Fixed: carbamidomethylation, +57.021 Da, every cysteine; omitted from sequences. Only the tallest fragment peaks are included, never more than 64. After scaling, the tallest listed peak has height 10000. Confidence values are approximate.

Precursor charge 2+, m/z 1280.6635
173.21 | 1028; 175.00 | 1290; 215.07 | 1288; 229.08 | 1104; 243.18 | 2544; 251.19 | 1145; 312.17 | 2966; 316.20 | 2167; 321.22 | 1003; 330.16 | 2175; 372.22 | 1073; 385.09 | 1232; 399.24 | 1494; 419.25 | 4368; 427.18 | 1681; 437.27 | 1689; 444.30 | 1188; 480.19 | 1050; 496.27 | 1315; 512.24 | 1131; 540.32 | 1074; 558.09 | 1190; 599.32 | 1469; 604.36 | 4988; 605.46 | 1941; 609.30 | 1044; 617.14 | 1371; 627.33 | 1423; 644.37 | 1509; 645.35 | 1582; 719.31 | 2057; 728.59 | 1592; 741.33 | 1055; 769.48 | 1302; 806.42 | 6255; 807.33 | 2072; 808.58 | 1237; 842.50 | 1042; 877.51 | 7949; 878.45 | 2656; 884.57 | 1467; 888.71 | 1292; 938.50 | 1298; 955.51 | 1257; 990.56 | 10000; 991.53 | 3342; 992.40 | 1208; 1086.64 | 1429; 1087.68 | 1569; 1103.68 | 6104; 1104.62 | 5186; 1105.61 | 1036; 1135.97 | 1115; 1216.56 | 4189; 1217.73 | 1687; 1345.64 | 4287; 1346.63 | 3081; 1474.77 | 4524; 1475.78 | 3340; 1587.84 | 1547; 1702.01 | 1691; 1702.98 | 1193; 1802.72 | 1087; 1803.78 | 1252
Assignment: IESIDSLTNLEEIILASDGAMVAR (confident)
Modified residues: none | Molecular formula: C109H186N28O40S | Neutral mass: 2559.312 Da | Order not shown by the fragments: I1-E2, I4-S6, L7-T8, G19-R24
Peaks accounted for: a2 = 215.07; y2-NH3 = 229.08; b2 = 243.18; b3-H2O = 312.17; b3 = 330.16; b5-H2O = 540.32; y6 = 604.36; y6 iso1 = 605.46; b6-H2O = 627.33; b6 = 645.35; y7 = 719.31; y8 = 806.42; y8 iso1 = 807.33; b8-NH3 or y16-H2O^2 = 842.50; y9 = 877.51; y9 iso1 = 878.45; b9-H2O = 955.51; y10 = 990.56; y10 iso1 = 991.53; b10 = 1086.64; y11 = 1103.68; y11 iso1 = 1104.62; y12 = 1216.56; y12 iso1 = 1217.73; y13 = 1345.64; y13 iso1 = 1346.63; y14 = 1474.77; y14 iso1 = 1475.78; y15 = 1587.84; y16 = 1702.01; y16 iso1 = 1702.98

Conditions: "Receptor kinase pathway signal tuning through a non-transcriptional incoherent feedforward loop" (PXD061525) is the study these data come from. The sample is from Arabidopsis thaliana. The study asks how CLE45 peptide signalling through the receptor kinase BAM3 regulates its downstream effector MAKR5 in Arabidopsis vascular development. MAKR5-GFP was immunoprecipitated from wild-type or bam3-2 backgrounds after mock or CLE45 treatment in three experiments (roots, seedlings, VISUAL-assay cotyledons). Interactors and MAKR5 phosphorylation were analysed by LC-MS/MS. Sample conditions: treatment: mock; material: seedlings; time: 2 h treatment; extract: anti-GFP immunoprecipitate, MAKR5 gel band 60-100 kDa. The protease used was trypsin. MS used: Orbitrap Fusion. Fragment m/z values are accurate only to about 0.5.